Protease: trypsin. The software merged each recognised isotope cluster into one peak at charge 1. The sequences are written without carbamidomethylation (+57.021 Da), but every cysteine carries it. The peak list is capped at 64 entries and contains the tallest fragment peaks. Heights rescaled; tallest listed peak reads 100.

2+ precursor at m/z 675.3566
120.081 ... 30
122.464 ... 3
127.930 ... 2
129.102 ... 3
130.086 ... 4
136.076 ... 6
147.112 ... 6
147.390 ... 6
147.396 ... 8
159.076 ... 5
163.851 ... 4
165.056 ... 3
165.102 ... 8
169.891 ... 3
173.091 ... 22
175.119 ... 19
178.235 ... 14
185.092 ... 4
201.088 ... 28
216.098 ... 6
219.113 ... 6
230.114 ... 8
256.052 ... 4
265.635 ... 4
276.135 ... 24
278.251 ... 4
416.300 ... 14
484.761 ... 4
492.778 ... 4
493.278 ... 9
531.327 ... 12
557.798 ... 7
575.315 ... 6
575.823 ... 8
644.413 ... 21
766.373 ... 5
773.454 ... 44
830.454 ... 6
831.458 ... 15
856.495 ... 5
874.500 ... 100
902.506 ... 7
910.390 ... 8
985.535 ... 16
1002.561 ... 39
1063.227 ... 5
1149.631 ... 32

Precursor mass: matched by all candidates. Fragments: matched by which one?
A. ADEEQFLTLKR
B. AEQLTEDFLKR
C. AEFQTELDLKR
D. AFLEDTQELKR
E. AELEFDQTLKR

Candidate C: AEFQTELDLKR.

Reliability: near certain
Fragment ions:
120.081 Imm-F
173.091 a2+
175.119 y1+
201.088 b2+
230.114 internal-QT
276.135 internal-FQ
416.300 y3+
492.778 y8-H2O++
531.327 y4+
575.315 y9++
575.823 y9++ isotope
644.413 y5+
773.454 y6+
856.495 y7-H2O+
874.500 y7+
985.535 y8-NH3+
1002.561 y8+
1149.631 y9+